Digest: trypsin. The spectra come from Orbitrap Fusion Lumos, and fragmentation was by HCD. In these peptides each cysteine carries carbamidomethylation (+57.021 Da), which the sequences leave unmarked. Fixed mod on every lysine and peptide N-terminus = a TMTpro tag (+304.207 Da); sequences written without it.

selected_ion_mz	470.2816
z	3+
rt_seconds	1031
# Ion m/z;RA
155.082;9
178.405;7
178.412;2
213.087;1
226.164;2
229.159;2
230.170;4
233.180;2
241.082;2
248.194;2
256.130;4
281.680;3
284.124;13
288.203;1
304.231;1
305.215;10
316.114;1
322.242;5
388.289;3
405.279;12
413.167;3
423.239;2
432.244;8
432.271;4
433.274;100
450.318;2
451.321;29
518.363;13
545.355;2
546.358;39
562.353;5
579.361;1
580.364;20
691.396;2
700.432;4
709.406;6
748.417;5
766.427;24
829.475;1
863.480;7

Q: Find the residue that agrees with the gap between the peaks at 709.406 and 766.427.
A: The gap amounts to 57.021; the matching residue is glycine (G) at residue mass 57.021.

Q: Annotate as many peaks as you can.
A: 451.32 is y1, 226.16 is y1(2+), 580.36 is y2, 709.41 is y3, 766.43 is y4, 863.48 is y5, 432.24 is y5(2+), 433.27 is b1, 546.36 is b2, 700.43 is b4, 829.48 is b5, 562.35 is y2-H2O, 281.68 is y2-H2O(2+), 691.40 is y3-H2O, 748.42 is y4-H2O, 423.24 is y5-H2O(2+), 405.28 is a1, 518.36 is a2, 155.08 is PG internal, 284.12 is PGE internal, 316.11 is GEE internal, 413.17 is PGEE internal, 305.22 is whole tag

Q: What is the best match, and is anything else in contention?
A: QIPGEEK, 0.99

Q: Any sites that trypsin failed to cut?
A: No missed cleavages.

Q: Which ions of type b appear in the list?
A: b1, b2, b4 and b5.

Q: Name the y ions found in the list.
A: y1, y2, y3, y4 and y5.